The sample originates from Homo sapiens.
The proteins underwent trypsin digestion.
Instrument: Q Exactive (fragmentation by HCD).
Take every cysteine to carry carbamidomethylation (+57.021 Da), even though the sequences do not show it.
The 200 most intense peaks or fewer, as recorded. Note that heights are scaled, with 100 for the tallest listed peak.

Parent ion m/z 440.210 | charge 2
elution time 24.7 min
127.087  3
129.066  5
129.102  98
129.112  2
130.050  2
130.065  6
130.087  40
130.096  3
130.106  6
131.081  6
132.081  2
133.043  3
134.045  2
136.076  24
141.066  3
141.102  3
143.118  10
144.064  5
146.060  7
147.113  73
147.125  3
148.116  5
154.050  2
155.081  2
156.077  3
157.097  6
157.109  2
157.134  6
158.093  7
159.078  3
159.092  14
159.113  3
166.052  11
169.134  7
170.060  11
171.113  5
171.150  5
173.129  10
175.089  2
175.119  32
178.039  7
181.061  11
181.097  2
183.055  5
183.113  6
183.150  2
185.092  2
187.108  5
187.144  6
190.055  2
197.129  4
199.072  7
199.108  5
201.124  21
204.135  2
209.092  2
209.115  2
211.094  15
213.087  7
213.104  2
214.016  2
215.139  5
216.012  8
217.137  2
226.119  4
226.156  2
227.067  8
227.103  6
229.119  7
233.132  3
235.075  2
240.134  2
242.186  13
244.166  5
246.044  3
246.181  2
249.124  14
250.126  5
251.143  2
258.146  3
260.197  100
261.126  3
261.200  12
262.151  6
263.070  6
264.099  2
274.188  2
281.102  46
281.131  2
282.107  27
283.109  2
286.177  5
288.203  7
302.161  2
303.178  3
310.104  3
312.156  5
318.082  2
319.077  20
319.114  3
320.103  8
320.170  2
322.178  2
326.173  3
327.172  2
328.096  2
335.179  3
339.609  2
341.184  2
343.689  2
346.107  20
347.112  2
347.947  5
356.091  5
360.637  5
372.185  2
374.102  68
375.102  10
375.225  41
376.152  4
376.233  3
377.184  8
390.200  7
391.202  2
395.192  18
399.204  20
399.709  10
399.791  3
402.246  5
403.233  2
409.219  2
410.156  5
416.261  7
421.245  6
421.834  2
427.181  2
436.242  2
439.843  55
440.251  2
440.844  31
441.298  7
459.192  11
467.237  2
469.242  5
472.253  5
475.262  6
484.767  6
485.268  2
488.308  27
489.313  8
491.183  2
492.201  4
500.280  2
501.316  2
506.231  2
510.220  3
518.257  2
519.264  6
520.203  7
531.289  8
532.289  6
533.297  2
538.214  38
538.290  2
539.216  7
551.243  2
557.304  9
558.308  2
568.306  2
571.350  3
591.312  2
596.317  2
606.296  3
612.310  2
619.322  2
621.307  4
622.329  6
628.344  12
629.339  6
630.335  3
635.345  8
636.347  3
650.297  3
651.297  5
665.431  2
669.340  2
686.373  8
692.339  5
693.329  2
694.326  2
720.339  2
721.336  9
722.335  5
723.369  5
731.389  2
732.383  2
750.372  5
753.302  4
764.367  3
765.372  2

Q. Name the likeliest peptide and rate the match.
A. EDM[Oxidation]IDIK (confident)

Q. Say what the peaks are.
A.
129.102	y1-H2O
130.087	y1-NH3
147.113	y1
148.116	y1 M+1
227.067	b2-H2O
242.186	y2-H2O
260.197	y2
261.200	y2 M+1
374.102	b3-H2O
375.102	b3-H2O M+1
375.225	y3
376.152	int(DM[Oxidation]I)
488.308	y4
489.313	y4 M+1
491.183	int(DM[Oxidation]ID)
571.350	y5-CH4SO
635.345	y5
636.347	y5 M+1
686.373	y6-CH4SO
750.372	y6

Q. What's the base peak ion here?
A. Assignment for m/z 260.197: y2, i.e. the last 2 residues (IK), charge 1+.

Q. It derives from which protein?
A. Ras-related protein Rab-6A (RAB6A, P20340), residues 186 to 192.

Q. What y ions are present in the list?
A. y1, y2, y3, y4, y5 and y6.

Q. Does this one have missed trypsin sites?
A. No.